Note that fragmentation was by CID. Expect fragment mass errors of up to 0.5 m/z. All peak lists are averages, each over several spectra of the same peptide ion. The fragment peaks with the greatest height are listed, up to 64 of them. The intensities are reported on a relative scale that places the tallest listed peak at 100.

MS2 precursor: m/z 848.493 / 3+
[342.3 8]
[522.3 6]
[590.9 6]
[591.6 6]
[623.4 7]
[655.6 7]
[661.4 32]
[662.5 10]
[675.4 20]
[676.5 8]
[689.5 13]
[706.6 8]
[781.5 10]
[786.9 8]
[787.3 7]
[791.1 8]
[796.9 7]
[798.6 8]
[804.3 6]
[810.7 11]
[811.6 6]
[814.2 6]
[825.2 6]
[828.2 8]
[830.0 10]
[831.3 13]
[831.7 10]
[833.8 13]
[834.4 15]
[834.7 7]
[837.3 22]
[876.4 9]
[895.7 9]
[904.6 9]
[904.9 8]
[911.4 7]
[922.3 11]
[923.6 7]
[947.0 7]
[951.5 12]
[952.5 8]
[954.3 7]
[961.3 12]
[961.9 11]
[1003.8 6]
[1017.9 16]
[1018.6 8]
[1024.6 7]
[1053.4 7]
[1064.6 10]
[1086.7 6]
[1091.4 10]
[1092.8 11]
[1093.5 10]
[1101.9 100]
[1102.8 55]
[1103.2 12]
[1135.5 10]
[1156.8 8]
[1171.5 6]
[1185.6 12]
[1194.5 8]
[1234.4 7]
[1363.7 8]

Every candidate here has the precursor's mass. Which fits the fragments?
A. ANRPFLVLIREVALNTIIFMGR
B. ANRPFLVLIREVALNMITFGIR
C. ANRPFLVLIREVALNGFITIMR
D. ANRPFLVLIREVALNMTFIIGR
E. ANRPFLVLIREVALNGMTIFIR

ANRPFLVLIREVALNTIIFMGR, labeled A. Matched b and y ions stand at 22 for A, 17 for B, 16 for C, 18 for D and 16 for E.

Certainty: 0.99
Fragment assignments:
590.9: b10 2+
623.4: y5
655.6: b11 2+
786.9: y20 3+
796.9: b14 2+
837.3: y7
895.7: b16-H2O 2+
904.6: b16 2+
911.4: b8
951.5: y8
952.5: y8 iso1
961.3: b17 2+
1017.9: b18 2+
1024.6: b9
1064.6: y9
1091.4: b19 2+
1101.9: y19 2+
1135.5: y10
1156.8: b20 2+
1185.6: b21 2+
1363.7: y12